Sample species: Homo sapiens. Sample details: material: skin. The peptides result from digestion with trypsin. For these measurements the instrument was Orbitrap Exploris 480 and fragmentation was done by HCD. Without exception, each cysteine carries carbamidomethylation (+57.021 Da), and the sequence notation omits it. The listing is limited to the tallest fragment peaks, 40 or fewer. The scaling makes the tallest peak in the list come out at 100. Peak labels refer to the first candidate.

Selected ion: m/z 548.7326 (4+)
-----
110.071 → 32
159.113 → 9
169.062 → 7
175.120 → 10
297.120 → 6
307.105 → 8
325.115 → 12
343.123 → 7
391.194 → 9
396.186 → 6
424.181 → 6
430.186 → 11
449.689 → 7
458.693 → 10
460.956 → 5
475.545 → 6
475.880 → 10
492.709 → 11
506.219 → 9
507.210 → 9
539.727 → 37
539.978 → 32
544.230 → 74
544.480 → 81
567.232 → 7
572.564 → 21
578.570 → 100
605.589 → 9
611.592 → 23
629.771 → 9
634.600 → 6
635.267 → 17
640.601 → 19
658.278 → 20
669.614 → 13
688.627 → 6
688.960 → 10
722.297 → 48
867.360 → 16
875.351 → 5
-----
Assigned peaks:
y1 +R: 175.120
y3 +SE: 391.194
y4 +D: 506.219
y5 +E: 635.267
y6 +S: 722.297
y7 2+ +H: 430.186
y8 2+ +G: 458.693
y15 2+: 867.360
y15 3+: 578.570
y16 3+ +V: 611.592
y17 3+ +S: 640.601
y18 3+ +S: 669.614
y19 3+ +G: 688.627
y8-H2O 2+: 449.689
b2-NH3: 169.062
b4-NH3: 343.123
b12-H2O 2+: 629.771
b13-H2O 2+: 658.278
precursor-H2O 4+: 544.230
precursor-NH3 4+: 544.480
immonium H: 110.071
y19 3+ M+1: 688.960
Top hit: QGSSVSQDRDSEGHSEDSER (near certain, 99%)
Mass error: +0.1 ppm | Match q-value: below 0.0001 | Organism: Homo sapiens | Measured neutral mass: 2190.901 Da | Residues the ladder does not order: S6-E12, S18-E19